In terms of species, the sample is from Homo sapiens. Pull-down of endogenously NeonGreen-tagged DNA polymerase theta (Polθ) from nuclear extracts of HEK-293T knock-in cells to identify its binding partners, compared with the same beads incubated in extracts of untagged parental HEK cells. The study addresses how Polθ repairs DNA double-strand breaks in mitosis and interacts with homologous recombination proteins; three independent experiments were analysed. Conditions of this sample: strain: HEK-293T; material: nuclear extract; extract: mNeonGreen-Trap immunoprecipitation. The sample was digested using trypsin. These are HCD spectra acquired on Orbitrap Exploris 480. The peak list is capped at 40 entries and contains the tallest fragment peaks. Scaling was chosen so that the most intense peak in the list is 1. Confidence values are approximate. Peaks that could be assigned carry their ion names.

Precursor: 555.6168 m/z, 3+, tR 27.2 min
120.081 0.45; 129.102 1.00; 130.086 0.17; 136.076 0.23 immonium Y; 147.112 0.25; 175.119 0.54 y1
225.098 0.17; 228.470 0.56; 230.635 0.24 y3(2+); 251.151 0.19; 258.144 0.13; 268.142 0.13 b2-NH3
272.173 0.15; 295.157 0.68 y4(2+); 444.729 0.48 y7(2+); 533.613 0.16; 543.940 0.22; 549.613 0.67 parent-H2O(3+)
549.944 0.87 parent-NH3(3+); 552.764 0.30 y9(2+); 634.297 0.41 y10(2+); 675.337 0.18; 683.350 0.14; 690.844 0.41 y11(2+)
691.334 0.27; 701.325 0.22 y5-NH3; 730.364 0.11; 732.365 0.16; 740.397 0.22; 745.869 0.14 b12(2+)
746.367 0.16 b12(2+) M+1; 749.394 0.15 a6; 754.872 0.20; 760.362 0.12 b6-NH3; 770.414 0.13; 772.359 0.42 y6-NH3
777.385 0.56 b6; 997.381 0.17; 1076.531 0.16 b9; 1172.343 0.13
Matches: {"QRLYSEVAEERER": 0.99}
Modified residues: none; Precursor mass error: +0.5 ppm; Bond coverage: 7 of 12; Measured neutral mass: 1663.829 Da